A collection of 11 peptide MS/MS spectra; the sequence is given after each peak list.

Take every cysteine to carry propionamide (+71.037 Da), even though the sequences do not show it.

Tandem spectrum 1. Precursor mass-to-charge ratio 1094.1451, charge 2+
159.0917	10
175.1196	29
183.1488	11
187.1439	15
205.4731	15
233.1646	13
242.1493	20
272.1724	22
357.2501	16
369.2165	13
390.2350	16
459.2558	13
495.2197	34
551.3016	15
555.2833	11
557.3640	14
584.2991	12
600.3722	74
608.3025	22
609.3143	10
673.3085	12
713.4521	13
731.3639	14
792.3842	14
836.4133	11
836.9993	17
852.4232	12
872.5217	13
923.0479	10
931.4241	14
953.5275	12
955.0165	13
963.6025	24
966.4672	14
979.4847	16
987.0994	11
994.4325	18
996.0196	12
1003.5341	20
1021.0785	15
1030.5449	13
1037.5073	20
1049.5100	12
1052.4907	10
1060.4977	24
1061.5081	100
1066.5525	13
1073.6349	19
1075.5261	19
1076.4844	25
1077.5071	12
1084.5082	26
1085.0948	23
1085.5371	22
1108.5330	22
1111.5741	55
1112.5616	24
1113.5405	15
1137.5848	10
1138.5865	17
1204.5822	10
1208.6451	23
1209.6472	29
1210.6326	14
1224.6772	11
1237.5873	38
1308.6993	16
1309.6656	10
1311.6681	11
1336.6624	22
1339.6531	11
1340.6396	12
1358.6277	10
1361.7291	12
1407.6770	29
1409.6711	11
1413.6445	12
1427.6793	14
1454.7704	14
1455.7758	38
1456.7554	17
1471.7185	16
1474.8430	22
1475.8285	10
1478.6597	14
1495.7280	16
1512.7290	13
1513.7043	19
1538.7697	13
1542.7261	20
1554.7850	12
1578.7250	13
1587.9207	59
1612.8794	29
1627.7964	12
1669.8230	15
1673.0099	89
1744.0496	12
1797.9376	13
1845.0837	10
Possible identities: {"TLQTAPEKELIHLLPIKDK": "near certain"}
Fragment ions: {"187.1439": "a2", "390.2350": "y3", "600.3722": "y5", "713.4521": "y6", "836.9993": "y14(2+)", "872.5217": "y15(2+)", "923.0479": "y16(2+)", "963.6025": "y8", "1021.0785": "b18(2+)", "1224.6772": "b11", "1361.7291": "b12", "1474.8430": "b13", "1587.9207": "b14", "1673.0099": "y14", "1744.0496": "y15", "1845.0837": "y16"}

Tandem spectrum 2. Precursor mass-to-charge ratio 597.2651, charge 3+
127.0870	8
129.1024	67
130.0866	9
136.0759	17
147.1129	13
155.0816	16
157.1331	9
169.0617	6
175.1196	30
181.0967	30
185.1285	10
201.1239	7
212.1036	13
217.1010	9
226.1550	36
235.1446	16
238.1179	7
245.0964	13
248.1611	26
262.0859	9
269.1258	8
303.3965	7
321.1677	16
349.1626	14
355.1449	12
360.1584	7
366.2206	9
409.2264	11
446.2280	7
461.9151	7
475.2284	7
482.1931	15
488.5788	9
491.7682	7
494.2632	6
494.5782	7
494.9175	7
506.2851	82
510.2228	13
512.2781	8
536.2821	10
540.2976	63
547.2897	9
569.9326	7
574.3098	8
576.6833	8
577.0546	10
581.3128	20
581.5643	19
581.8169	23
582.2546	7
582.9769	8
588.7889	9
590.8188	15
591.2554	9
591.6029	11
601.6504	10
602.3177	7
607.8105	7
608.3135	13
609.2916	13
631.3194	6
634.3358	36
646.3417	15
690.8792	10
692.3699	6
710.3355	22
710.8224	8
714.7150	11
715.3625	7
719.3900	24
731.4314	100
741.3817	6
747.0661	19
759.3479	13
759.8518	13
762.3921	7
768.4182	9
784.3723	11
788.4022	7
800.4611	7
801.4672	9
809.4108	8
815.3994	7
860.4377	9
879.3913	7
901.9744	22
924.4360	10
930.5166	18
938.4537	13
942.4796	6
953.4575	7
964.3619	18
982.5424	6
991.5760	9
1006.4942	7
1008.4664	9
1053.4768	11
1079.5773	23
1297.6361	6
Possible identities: {"QGSPTEHEDVTVM[Oxidation]DTK": "very likely"}
Fragment ions: {"129.1024": "y1-H2O", "130.0866": "y1-NH3", "147.1129": "y1", "169.0617": "b2-NH3", "248.1611": "y2", "360.1584": "b7-H2O(2+)", "446.2280": "y4-CH4SO", "482.1931": "b9-H2O(2+)", "510.2228": "y4", "582.2546": "b6-H2O", "591.2554": "b11(2+)", "609.2916": "y5", "646.3417": "y6-CH4SO", "710.3355": "y6", "710.8224": "y12(2+)", "759.3479": "y13(2+)", "759.8518": "y13(2+) M+1", "809.4108": "y7", "860.4377": "y8-CH4SO", "924.4360": "y8", "964.3619": "b9-NH3", "1053.4768": "y9"}

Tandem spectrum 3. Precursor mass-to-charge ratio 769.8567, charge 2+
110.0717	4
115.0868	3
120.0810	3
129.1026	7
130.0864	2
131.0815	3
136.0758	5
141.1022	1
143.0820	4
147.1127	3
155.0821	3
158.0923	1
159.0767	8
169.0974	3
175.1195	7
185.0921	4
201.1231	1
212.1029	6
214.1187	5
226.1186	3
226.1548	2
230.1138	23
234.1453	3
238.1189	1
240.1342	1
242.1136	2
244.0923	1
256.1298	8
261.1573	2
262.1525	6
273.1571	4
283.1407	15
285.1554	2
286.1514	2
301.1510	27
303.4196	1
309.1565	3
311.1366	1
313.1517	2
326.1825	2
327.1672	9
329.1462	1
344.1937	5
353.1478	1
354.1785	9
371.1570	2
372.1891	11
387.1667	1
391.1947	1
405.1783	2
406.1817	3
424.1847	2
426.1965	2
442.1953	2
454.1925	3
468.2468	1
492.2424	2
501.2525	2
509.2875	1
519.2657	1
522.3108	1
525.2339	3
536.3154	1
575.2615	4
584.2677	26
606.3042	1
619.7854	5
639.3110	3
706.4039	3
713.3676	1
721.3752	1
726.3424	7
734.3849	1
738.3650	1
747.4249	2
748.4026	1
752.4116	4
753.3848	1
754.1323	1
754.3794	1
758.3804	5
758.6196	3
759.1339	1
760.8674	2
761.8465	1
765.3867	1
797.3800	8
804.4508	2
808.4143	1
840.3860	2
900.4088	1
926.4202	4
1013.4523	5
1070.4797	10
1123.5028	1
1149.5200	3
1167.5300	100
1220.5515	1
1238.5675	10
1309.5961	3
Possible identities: {"SAAAAPGSEASFTESR": "near certain"}
Fragment ions: {"115.0868": "int. AA-CO", "120.0810": "imm(F)", "131.0815": "a2", "141.1022": "int. AP-CO", "143.0820": "int. AA", "155.0821": "int. PG", "158.0923": "y1-NH3", "159.0767": "b2", "169.0974": "int. AP", "175.1195": "y1", "212.1029": "b3-H2O", "214.1187": "int. AAA", "226.1186": "int. APG", "230.1138": "b3", "240.1342": "int. AAP", "242.1136": "int. PGS", "262.1525": "y2", "273.1571": "a4", "283.1407": "b4-H2O", "285.1554": "int. AAAA", "301.1510": "b4", "313.1517": "int. APGS", "344.1937": "a5", "354.1785": "b5-H2O", "371.1570": "int. PGSE", "372.1891": "b5", "391.1947": "y3", "442.1953": "int. PGSEA", "492.2424": "y4", "575.2615": "y11-H2O(2+)", "584.2677": "y11(2+)", "619.7854": "y12(2+)", "639.3110": "y5", "726.3424": "y6", "797.3800": "y7", "900.4088": "b11", "926.4202": "y8", "1013.4523": "y9", "1070.4797": "y10", "1149.5200": "y11-H2O", "1167.5300": "y11", "1220.5515": "y12-H2O", "1238.5675": "y12", "1309.5961": "y13"}

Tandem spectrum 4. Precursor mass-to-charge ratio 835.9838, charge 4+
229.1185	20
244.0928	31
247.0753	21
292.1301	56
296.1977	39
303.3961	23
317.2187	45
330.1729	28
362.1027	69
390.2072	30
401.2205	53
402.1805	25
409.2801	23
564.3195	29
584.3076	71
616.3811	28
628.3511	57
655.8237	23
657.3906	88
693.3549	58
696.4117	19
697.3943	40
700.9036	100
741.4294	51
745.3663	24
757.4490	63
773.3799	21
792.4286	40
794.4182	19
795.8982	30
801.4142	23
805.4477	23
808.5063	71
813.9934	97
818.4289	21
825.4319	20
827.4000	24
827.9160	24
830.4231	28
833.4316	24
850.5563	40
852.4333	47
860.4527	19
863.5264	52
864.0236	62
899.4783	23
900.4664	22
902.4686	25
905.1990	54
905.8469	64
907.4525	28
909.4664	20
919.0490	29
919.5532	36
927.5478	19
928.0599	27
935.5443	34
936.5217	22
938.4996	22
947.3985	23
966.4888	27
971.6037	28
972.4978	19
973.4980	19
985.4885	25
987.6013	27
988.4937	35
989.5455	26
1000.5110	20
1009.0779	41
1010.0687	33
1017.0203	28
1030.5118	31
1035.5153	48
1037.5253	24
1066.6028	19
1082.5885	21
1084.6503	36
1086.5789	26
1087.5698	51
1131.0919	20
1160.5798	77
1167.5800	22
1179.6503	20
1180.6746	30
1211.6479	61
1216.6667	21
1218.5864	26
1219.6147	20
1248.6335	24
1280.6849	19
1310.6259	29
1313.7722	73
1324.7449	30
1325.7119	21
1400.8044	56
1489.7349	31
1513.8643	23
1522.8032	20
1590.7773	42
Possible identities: {"LLCINPPLFEIYQVLLSPTQHHVALIGIK": "near certain"}
Fragment ions: {"317.2187": "y3", "401.2205": "b3", "402.1805": "int. CIN", "584.3076": "int. PPLFE", "628.3511": "b5", "657.3906": "y12(2+)", "697.3943": "int. PPLFEI", "700.9036": "y13(2+)", "757.4490": "y14(2+)", "813.9934": "y15(2+)", "850.5563": "y8", "863.5264": "y16(2+)", "864.0236": "y16(2+) M+1", "905.1990": "y24(3+)", "919.0490": "y17-NH3(2+)", "919.5532": "y17-NH3(2+) M+1", "927.5478": "y17(2+)", "935.5443": "b8", "987.6013": "y9", "1009.0779": "y18(2+)", "1082.5885": "b9", "1211.6479": "b10", "1313.7722": "y12", "1324.7449": "b11", "1400.8044": "y13", "1513.8643": "y14"}

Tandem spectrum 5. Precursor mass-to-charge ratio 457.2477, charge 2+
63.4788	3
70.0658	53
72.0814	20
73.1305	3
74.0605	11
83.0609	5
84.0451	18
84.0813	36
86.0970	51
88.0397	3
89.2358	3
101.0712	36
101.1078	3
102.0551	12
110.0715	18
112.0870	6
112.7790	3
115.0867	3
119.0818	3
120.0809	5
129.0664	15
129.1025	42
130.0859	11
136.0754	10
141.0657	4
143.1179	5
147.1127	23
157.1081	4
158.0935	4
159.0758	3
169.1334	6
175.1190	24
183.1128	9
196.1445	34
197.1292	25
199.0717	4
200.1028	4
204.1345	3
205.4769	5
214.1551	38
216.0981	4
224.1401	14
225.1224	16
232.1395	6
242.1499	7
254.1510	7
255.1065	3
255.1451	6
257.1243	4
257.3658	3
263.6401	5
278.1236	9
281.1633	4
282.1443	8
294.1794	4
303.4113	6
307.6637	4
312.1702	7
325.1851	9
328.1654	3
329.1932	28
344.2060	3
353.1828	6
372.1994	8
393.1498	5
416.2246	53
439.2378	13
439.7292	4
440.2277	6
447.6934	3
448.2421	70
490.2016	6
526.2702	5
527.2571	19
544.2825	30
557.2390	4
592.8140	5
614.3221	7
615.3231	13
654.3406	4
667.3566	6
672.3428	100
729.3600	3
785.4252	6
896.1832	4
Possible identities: {"QLGAQSPGR": "near certain"}
Fragment ions: {"70.0658": "imm(P)", "84.0451": "imm(Q-NH3)", "86.0970": "imm(L/I)", "101.0712": "a1", "112.0870": "imm(R-NH3)", "129.0664": "int. GA", "157.1081": "y1-H2O", "158.0935": "y1-NH3", "175.1190": "y1", "200.1028": "y4-NH3(2+)", "214.1551": "a2", "216.0981": "int. QS", "224.1401": "b2-H2O", "225.1224": "b2-NH3", "232.1395": "y2", "242.1499": "b2", "257.1243": "int. GAQ", "263.6401": "y5-H2O(2+)", "281.1633": "b3-H2O", "282.1443": "b3-NH3", "312.1702": "y3-NH3", "328.1654": "y7-NH3(2+)", "329.1932": "y3", "353.1828": "b4-NH3", "416.2246": "y4", "448.2421": "precursor-H2O(2+)", "526.2702": "y5-H2O", "527.2571": "y5-NH3", "544.2825": "y5", "615.3231": "y6", "672.3428": "y7", "785.4252": "y8"}

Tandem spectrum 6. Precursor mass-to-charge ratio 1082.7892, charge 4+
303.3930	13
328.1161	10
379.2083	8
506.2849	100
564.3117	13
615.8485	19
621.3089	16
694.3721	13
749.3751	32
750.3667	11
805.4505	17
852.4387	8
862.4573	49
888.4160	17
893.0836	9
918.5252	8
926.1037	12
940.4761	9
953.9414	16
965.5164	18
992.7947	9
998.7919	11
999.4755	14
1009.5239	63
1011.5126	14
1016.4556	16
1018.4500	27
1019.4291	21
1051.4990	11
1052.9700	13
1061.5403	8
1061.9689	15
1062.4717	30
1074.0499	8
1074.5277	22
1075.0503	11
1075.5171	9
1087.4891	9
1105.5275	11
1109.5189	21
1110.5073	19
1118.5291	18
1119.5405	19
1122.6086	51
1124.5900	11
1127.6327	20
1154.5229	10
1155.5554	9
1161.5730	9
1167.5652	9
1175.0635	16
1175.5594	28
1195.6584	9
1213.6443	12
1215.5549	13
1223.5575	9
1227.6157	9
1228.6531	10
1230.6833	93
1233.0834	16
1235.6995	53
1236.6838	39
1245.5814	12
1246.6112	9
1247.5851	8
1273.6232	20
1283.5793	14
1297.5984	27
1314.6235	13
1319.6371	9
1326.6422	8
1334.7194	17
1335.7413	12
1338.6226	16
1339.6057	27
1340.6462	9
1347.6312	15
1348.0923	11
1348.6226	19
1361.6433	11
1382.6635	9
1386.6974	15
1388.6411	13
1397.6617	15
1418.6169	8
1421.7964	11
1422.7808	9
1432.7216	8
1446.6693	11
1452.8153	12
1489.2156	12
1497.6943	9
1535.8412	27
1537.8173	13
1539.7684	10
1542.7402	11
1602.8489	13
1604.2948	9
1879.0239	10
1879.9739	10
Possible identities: {"HAGLMALSAIGEGCHQQMESILDETVNSVLLFLQDPHPR": "near certain"}
Fragment ions: {"379.2083": "b4", "506.2849": "y4", "621.3089": "y5", "694.3721": "b7", "749.3751": "y6", "852.4387": "b9", "862.4573": "y7", "888.4160": "b17(2+)", "953.9414": "b18(2+)", "965.5164": "b10", "998.7919": "b28(3+)", "1009.5239": "y8", "1018.4500": "b19(2+)", "1052.9700": "b20-H2O(2+)", "1061.9689": "b20(2+)", "1062.4717": "b20(2+) M+1", "1109.5189": "b21-H2O(2+)", "1118.5291": "b21(2+)", "1122.6086": "y9", "1175.0635": "b22(2+)", "1175.5594": "b22(2+) M+1", "1223.5575": "b23-H2O(2+)", "1235.6995": "y10", "1273.6232": "y34(3+)", "1338.6226": "b25-H2O(2+)", "1347.6312": "b25(2+)", "1382.6635": "b14", "1388.6411": "b26-NH3(2+)", "1421.7964": "y12", "1497.6943": "b28(2+)", "1535.8412": "y13"}

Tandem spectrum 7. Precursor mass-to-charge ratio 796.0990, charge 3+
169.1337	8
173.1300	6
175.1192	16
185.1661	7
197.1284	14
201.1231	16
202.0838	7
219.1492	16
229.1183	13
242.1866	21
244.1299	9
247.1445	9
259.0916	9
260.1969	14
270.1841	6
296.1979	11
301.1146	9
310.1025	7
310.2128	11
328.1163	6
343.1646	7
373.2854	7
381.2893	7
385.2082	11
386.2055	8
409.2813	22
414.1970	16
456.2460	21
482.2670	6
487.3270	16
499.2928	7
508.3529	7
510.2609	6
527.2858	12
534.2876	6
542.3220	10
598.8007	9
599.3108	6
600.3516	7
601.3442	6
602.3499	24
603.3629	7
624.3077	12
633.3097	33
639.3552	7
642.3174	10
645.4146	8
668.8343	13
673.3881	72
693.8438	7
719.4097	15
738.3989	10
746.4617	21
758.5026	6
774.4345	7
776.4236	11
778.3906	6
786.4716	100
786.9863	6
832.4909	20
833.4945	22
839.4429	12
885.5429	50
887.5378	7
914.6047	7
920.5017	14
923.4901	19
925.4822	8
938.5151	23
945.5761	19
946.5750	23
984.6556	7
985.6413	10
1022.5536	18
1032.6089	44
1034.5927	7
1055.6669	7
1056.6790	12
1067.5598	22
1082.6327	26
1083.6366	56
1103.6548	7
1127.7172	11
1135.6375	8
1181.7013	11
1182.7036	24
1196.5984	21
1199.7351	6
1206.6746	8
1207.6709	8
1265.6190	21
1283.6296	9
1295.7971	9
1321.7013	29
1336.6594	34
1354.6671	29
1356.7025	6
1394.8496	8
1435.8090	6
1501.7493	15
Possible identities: {"AATMLLHTVEESAFVLADNLLK": "near certain"}
Fragment ions: {"173.1300": "int. TV-CO", "201.1231": "int. TV", "219.1492": "int. FV-CO", "229.1183": "int. VE", "242.1866": "y2-H2O", "244.1299": "b3", "247.1445": "int. FV", "259.0916": "int. EE", "260.1969": "y2", "301.1146": "int. ADN", "343.1646": "int. DNL", "373.2854": "y3", "414.1970": "int. LADN", "456.2460": "int. DNLL", "487.3270": "y4", "534.2876": "b10(2+)", "598.8007": "b11(2+)", "601.3442": "b6", "602.3499": "y5", "633.3097": "b12-H2O(2+)", "642.3174": "b12(2+)", "668.8343": "b13-H2O(2+)", "673.3881": "y6", "738.3989": "b7", "774.4345": "y14(2+)", "786.4716": "y7", "839.4429": "b8", "885.5429": "y8", "920.5017": "b9-H2O", "938.5151": "b9", "1032.6089": "y9", "1067.5598": "b10", "1103.6548": "y10", "1196.5984": "b11", "1265.6190": "b12-H2O", "1283.6296": "b12", "1336.6594": "b13-H2O", "1354.6671": "b13", "1501.7493": "b14"}

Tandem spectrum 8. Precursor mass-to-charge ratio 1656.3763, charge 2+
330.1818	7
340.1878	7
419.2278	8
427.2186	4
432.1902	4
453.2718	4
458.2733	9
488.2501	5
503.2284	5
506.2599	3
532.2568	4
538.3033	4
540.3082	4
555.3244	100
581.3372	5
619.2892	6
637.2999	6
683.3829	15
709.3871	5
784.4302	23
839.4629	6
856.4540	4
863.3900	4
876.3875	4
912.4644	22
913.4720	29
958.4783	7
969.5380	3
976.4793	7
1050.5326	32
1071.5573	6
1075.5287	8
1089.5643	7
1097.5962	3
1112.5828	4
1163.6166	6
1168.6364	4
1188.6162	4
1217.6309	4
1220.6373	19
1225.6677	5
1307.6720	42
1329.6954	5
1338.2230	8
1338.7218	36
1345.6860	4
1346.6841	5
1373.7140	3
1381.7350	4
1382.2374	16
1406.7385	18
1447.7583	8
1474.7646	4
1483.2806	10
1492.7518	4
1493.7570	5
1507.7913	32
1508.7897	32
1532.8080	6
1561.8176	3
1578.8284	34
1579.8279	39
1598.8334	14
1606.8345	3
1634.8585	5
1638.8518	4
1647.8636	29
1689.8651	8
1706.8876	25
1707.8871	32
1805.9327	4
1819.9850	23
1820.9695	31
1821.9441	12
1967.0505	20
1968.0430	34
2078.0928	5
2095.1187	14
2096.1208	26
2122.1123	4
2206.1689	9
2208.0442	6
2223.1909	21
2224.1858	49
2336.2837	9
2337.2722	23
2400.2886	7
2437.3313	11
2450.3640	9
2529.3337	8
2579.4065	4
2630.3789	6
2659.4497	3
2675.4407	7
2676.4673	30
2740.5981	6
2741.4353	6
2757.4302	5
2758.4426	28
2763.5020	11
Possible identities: {"FTVAMSPELIQQFLQATVSGLHETQPPSVR": "very likely"}
Fragment ions: {"330.1818": "b3-H2O", "340.1878": "int. PEL", "419.2278": "b4", "427.2186": "int. SPEL", "453.2718": "int. PELI", "458.2733": "y4", "532.2568": "b5-H2O", "538.3033": "y5-NH3", "555.3244": "y5", "619.2892": "b6-H2O", "637.2999": "b6", "683.3829": "y6", "709.3871": "int. PELIQQ", "784.4302": "y7", "863.3900": "b8", "913.4720": "y8", "958.4783": "b9-H2O", "976.4793": "b9", "1050.5326": "y9", "1071.5573": "b10-H2O", "1089.5643": "b10", "1163.6166": "y10", "1168.6364": "y21(2+)", "1217.6309": "b11", "1220.6373": "y11", "1307.6720": "y12", "1329.6954": "y24-NH3(2+)", "1338.2230": "y24(2+)", "1345.6860": "b12", "1346.6841": "b12 M+1", "1381.7350": "y25(2+)", "1406.7385": "y13", "1474.7646": "b13-H2O", "1492.7518": "b13", "1493.7570": "b13 M+1", "1507.7913": "y14", "1508.7897": "y14 M+1", "1561.8176": "y15-NH3", "1578.8284": "y15", "1579.8279": "y15 M+1", "1647.8636": "precursor-NH3(2+)", "1689.8651": "y16-NH3", "1706.8876": "y16", "1707.8871": "y16 M+1", "1819.9850": "y17", "1967.0505": "y18", "1968.0430": "y18 M+1", "2078.0928": "y19-NH3", "2095.1187": "y19", "2096.1208": "y19 M+1", "2206.1689": "y20-NH3", "2223.1909": "y20", "2224.1858": "y20 M+1", "2675.4407": "y24", "2757.4302": "b25"}

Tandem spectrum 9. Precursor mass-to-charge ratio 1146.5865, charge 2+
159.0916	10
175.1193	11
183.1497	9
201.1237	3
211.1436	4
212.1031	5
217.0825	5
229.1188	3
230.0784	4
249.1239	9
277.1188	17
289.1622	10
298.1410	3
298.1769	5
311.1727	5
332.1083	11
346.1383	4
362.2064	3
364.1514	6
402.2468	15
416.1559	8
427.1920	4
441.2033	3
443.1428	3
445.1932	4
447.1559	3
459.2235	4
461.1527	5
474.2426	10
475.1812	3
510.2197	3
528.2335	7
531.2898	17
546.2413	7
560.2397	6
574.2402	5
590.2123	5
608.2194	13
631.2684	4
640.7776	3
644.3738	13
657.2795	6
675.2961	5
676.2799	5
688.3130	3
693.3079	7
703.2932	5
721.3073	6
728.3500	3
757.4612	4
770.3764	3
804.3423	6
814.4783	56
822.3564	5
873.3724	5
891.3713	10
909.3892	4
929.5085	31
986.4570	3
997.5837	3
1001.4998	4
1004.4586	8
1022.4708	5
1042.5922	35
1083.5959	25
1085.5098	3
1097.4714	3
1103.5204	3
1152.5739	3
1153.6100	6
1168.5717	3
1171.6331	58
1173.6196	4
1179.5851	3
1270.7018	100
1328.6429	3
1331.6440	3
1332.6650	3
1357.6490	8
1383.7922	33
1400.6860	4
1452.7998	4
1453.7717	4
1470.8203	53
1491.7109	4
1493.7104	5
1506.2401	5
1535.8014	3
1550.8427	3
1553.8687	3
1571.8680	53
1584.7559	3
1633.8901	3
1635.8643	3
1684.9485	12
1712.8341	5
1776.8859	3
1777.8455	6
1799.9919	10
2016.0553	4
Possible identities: {"FESEDLTSIVELDGLLEINR": "near certain"}
Fragment ions: {"175.1193": "y1", "201.1237": "int. SI", "217.0825": "int. ES", "229.1188": "int. DL", "249.1239": "a2", "277.1188": "b2", "289.1622": "y2", "332.1083": "int. SED", "346.1383": "b3-H2O", "364.1514": "b3", "402.2468": "y3", "445.1932": "int. SEDL", "461.1527": "int. ESED", "475.1812": "b4-H2O", "531.2898": "y4", "590.2123": "b5-H2O", "608.2194": "b5", "644.3738": "y5", "693.3079": "a6", "703.2932": "b6-H2O", "721.3073": "b6", "757.4612": "y6", "804.3423": "b7-H2O", "814.4783": "y7", "822.3564": "b7", "891.3713": "b8-H2O", "909.3892": "b8", "929.5085": "y8", "1004.4586": "b9-H2O", "1022.4708": "b9", "1042.5922": "y9", "1103.5204": "b10-H2O", "1171.6331": "y10", "1270.7018": "y11", "1383.7922": "y12", "1452.7998": "y13-H2O", "1470.8203": "y13", "1553.8687": "y14-H2O", "1571.8680": "y14", "1684.9485": "y15", "1799.9919": "y16", "2016.0553": "y18"}

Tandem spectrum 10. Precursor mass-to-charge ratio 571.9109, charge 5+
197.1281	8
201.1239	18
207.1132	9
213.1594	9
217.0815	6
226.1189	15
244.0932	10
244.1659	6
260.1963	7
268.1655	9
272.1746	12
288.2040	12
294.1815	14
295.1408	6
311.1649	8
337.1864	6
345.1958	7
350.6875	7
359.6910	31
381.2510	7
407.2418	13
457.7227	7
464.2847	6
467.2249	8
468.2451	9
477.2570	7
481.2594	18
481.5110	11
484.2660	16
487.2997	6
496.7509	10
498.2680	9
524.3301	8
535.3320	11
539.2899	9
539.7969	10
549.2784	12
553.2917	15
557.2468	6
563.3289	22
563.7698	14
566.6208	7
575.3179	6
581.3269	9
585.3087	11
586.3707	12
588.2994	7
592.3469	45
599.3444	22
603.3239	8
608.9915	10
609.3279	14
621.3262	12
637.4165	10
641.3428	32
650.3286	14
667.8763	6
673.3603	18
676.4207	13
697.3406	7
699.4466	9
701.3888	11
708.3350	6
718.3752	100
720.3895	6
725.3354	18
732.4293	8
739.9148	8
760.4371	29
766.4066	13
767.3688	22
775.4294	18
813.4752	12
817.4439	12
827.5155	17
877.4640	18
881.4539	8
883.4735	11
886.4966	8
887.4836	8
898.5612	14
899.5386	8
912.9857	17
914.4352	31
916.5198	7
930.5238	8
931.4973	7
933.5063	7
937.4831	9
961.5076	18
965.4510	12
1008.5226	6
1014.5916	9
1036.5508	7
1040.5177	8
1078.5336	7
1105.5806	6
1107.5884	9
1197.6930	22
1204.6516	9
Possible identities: {"SSPPVLQGPAPAGFSQHPGLLVPHTHAR": "near certain"}
Fragment ions: {"226.1189": "int. GPA", "268.1655": "int. PGL", "294.1815": "int. PPV", "311.1649": "y5(2+)", "337.1864": "int. PAPA", "350.6875": "y6-H2O(2+)", "359.6910": "y6(2+)", "381.2510": "int. PGLL", "468.2451": "b5", "484.2660": "y4", "563.3289": "b6-H2O", "581.3269": "b6", "585.3087": "y16(3+)", "592.3469": "int. PPVLQG", "599.3444": "y11(2+)", "608.9915": "y17(3+)", "609.3279": "y17(3+) M+1", "621.3262": "y5", "641.3428": "y18(3+)", "667.8763": "y12(2+)", "718.3752": "y6", "766.4066": "b8", "775.4294": "y14(2+)", "817.4439": "y7", "877.4640": "y16(2+)", "912.9857": "y17(2+)", "930.5238": "y8", "961.5076": "y18(2+)", "1036.5508": "y20-H2O(2+)", "1197.6930": "y11"}

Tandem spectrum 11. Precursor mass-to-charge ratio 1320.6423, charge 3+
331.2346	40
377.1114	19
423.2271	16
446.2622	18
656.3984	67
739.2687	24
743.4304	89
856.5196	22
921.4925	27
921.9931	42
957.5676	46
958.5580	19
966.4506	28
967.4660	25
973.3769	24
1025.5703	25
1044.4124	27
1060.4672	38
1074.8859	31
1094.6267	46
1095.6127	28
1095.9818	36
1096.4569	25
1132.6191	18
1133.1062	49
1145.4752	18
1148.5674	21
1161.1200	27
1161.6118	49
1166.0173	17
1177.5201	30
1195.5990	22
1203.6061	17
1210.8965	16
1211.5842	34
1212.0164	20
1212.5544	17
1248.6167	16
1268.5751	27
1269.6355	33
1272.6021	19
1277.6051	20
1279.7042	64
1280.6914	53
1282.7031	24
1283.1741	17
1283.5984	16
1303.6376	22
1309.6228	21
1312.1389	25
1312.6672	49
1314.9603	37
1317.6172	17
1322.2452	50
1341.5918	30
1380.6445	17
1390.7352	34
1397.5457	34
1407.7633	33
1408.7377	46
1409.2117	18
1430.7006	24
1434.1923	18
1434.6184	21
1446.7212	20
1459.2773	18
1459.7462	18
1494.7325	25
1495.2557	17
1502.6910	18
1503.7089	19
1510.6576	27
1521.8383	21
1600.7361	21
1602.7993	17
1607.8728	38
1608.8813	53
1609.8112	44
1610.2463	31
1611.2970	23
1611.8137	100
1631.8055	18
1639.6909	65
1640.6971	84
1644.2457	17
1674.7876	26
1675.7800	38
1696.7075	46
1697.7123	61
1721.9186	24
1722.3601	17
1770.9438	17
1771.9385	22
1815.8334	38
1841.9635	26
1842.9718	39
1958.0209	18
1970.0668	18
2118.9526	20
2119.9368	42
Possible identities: {"CSDAAGYPHATHDLEGPPLDAYSIQGQHTISPLDLAK": "near certain"}
Fragment ions: {"331.2346": "y3", "377.1114": "b3", "423.2271": "int. PPLD", "446.2622": "y4", "656.3984": "y6", "739.2687": "b7", "743.4304": "y7", "856.5196": "y8", "921.4925": "y17(2+)", "921.9931": "y17(2+) M+1", "957.5676": "y9", "973.3769": "b9", "1044.4124": "b10", "1094.6267": "y10", "1132.6191": "y21(2+)", "1145.4752": "b11", "1161.1200": "y22(2+)", "1161.6118": "y22(2+) M+1", "1279.7042": "y12", "1314.9603": "precursor-NH3(3+)", "1390.7352": "y13-NH3", "1397.5457": "b13", "1407.7633": "y13", "1510.6576": "b14", "1600.7361": "b30-NH3(2+)", "1602.7993": "y30-NH3(2+)", "1607.8728": "y15", "1608.8813": "y15 M+1", "1611.2970": "y30(2+)", "1639.6909": "b15", "1640.6971": "b15 M+1", "1644.2457": "b31-NH3(2+)", "1696.7075": "b16", "1697.7123": "b16 M+1", "1770.9438": "y16", "1771.9385": "y16 M+1", "1841.9635": "y17", "1842.9718": "y17 M+1", "2118.9526": "b20"}

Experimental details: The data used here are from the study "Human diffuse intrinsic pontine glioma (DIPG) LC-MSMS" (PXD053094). The analysed material came from Homo sapiens. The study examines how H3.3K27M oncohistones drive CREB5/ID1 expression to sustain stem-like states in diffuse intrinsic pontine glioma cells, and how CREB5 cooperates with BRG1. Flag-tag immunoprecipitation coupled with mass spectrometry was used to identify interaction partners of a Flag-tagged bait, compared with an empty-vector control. Experimental condition: material: anti-Flag immunoprecipitate from whole-cell lysate; extract: Flag affinity pull-down, SDS-PAGE gel bands. The digesting enzyme was trypsin. Note that the data were acquired on Q Exactive HF with HCD fragmentation.